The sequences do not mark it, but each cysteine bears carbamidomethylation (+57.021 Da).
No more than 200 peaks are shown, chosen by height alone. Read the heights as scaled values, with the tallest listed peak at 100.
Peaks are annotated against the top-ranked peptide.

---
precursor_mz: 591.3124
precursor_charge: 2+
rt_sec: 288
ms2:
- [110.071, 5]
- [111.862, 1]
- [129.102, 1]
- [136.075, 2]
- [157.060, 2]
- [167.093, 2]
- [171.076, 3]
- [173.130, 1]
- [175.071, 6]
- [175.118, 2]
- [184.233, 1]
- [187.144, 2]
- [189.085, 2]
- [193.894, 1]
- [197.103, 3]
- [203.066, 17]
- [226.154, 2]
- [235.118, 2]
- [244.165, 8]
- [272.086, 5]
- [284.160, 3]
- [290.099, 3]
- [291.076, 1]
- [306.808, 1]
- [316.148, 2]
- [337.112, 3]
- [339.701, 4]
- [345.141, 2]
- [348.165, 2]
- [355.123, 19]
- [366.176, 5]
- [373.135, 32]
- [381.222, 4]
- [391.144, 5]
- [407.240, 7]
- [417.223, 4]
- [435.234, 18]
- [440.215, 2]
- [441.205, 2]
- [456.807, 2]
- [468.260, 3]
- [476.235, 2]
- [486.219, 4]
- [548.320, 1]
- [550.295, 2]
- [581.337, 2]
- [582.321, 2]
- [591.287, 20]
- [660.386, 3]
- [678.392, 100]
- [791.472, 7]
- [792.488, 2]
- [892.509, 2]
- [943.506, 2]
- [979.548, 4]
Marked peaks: y2 +PK 244.17; y3 +H 381.22; y4 +S 468.26; y5 +L 581.34; y6 +P 678.39; y6 2+ 339.70; y7 +I 791.47; y8 +T 892.51; y9 +S 979.55; b2 +SD 203.07; b3 +S 290.10; b4 +T 391.14; y1-H2O 129.10; y2-H2O 226.15; y6-H2O 660.39; b3-H2O 272.09; b4-H2O 373.14; b5-H2O 486.22; a2 175.07; internal ST-H2O 171.08; internal ST 189.09; internal HP 235.12; internal PLSH 435.23; Imm-H 110.07
Match: SDSTIPLSHPK (0.99)
Modified residues: none | Elemental formula: C51H84N14O18 | Monoisotopic mass: 1180.6088 Da | Explained intensity: 70% | Measured neutral mass: 1180.610 Da | Order not fixed by the main ion series: S1-D2, P10-K11

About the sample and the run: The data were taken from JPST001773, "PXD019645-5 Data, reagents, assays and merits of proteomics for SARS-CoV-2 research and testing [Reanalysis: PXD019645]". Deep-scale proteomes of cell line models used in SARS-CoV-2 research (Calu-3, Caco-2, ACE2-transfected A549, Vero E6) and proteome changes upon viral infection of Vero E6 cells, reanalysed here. The digestion used trypsin. MS instrument: Orbitrap Fusion Lumos.